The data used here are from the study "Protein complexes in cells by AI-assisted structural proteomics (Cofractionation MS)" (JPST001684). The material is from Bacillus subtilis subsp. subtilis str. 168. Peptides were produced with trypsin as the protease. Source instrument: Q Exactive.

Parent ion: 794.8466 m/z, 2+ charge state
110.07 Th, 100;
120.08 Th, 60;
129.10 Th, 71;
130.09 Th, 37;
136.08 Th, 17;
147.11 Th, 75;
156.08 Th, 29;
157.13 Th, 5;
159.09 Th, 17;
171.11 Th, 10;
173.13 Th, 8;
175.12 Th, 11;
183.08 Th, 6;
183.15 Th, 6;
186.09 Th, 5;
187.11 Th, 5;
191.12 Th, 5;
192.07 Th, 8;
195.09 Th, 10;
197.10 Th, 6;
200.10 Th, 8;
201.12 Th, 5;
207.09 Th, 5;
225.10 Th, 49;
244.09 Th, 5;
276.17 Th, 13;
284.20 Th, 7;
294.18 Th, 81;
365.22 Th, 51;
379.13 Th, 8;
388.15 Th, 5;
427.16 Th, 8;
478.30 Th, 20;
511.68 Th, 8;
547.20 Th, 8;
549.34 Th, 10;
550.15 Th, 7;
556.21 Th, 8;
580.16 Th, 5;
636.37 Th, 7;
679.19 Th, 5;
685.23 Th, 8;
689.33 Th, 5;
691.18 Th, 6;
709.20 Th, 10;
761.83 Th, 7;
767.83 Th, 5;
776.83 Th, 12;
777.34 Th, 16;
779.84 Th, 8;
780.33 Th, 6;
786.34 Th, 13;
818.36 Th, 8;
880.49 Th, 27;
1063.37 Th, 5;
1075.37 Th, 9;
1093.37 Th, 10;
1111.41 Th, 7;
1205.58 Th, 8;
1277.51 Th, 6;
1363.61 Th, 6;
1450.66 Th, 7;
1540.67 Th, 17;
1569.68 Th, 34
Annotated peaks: 147.11 -> y1+ | 294.18 -> y2+ | 365.22 -> y3+ | 478.30 -> y4+ | 549.34 -> y5+ | 636.37 -> y6+ | 880.49 -> y8+ | 225.10 -> b2+ | 580.16 -> b5+ | 709.20 -> b6+ | 556.21 -> b10++ | 129.10 -> y1-H2O+ | 130.09 -> y1-NH3+ | 276.17 -> y2-H2O+ | 207.09 -> b2-H2O+ | 511.68 -> b9-H2O++ | 1093.37 -> b10-H2O+ | 547.20 -> b10-H2O++ | 1277.51 -> b12-H2O+ | 197.10 -> a2+ | 786.34 -> p-NH3++ | 110.07 -> imm(H) | 120.08 -> imm(F)
Peptide call: HSSDEEPFSALAFK plus an aluminium ion in place of three protons (+23.958 Da), site not determined
Confidence: 90%
From protein: Elongation factor G (fusA, P80868); Organism: Bacillus subtilis; Precursor neutral mass: 1587.679 Da